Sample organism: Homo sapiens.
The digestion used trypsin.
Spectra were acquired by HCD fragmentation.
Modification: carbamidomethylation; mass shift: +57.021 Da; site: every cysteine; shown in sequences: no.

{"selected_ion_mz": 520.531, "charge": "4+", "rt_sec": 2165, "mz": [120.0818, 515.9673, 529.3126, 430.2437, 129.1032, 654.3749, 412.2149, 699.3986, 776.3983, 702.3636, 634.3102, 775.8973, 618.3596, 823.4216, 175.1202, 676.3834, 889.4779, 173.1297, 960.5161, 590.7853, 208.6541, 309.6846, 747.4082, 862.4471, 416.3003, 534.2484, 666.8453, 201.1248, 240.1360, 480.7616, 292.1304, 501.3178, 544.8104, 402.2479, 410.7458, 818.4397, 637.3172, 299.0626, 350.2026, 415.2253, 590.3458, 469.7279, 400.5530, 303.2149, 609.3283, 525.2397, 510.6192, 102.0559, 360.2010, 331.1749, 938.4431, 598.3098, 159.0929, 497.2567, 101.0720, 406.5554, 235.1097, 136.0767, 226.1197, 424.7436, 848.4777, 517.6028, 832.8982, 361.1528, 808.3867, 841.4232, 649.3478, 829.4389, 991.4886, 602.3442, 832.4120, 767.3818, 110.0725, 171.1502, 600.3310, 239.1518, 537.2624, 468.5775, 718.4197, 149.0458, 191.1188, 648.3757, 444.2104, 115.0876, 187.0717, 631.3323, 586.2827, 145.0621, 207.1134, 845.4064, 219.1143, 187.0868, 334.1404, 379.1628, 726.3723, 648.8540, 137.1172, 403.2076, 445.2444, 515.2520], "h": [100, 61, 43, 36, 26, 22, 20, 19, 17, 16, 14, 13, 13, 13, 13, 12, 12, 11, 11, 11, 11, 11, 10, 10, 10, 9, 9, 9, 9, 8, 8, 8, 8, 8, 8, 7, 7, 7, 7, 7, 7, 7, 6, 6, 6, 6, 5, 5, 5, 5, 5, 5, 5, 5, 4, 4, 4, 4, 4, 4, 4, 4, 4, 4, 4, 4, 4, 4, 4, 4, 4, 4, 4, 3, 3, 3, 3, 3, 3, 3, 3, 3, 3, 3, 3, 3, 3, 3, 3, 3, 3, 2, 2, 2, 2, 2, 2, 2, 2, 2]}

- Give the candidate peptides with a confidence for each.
  1. RSSVVFADEKAAAESDLKR (high, 99%)

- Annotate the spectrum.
  m/z 175.1202: y1
m/z 303.2149: y2
m/z 416.3003: y3
m/z 208.6541: y3^2
m/z 618.3596: y5
m/z 309.6846: y5^2
m/z 818.4397: y7
m/z 889.4779: y8
m/z 445.2444: y8^2
m/z 960.5161: y9
m/z 480.7616: y9^2
m/z 544.8104: y10^2
m/z 609.3283: y11^2
m/z 406.5554: y11^3
m/z 702.3636: y13^2
m/z 468.5775: y13^3
m/z 775.8973: y14^2
m/z 517.6028: y14^3
m/z 331.1749: b3
m/z 430.2437: b4
m/z 529.3126: b5
m/z 676.3834: b6
m/z 862.4471: b8
m/z 991.4886: b9
m/z 631.3323: b12^2
m/z 666.8453: b13^2
m/z 832.4120: b16^2
m/z 600.3310: y11-18^2
m/z 767.3818: y14-17^2
m/z 207.1134: b4-17^2
m/z 402.2479: a4
m/z 501.3178: a5
m/z 187.0717: int(AD)
m/z 191.1188: int(FA-28)
m/z 219.1143: int(FA)
m/z 334.1404: int(FAD)
m/z 444.2104: int(ADEK)
m/z 102.0559: immonium E
m/z 120.0818: immonium F
m/z 776.3983: y14^2+i